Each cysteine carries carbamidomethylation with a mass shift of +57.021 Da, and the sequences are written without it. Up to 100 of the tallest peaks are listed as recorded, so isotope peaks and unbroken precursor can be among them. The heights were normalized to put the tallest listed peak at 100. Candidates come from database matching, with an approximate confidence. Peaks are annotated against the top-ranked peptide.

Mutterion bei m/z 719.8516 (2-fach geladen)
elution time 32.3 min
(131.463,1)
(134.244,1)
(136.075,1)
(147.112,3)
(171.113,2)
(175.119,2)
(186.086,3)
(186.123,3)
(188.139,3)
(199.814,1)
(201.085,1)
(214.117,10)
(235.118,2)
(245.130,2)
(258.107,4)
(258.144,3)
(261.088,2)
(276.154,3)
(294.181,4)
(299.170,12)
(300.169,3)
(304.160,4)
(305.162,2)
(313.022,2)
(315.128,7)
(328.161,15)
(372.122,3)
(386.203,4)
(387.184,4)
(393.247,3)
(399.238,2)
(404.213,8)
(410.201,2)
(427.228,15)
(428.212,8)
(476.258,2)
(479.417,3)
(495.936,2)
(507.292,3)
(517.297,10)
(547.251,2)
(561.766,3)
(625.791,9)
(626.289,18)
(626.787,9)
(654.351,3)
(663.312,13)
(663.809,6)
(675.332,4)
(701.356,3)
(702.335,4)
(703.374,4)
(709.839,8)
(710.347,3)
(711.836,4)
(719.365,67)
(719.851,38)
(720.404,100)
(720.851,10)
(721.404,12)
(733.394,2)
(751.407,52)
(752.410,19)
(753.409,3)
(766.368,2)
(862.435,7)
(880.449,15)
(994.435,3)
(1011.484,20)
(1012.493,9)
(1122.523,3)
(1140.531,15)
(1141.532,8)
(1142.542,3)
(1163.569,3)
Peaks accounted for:
m/z 147.11: y1 +K
m/z 276.15: y2 +E
m/z 404.21: y3 +Q
m/z 517.30: y4 +L
m/z 654.35: y5 +H
m/z 751.41: y6 +P
m/z 880.45: y7 +E
m/z 1011.48: y8 +M
m/z 1140.53: y9 +E
m/z 663.31: y11^2+ +GQ
m/z 171.11: b2 +LG
m/z 299.17: b3 +Q
m/z 428.21: b4 +E
m/z 258.14: y2-18
m/z 386.20: y3-18
m/z 387.18: y3-17
m/z 733.39: y6-18
m/z 862.44: y7-18
m/z 1122.52: y9-18
m/z 561.77: y9-18^2+
m/z 625.79: y10-18^2+
m/z 626.29: y10-17^2+
m/z 410.20: b4-18
m/z 719.85: p^2+
m/z 186.09: internal GQ
m/z 235.12: internal PH
m/z 258.11: internal QE
m/z 261.09: internal EM
m/z 315.13: internal GQE
m/z 476.26: internal PHLQ
m/z 626.79: y10-17^2+ iso1
m/z 663.81: y11^2+ iso1
m/z 752.41: y6 iso1
m/z 753.41: y6 iso2
m/z 1012.49: y8 iso1
m/z 1141.53: y9 iso1
m/z 1142.54: y9 iso2
Hits:
  LGQEMEPHLQEK (very strong)
Mass error: -2.5 ppm
Protein: Ubiquitin carboxyl-terminal hydrolase 25 (USP25, Q9UHP3)
Neutral mass: 1437.689 Da
Residues the ladder does not order: none

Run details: Taxon: Homo sapiens. Ion dissociation was performed by HCD.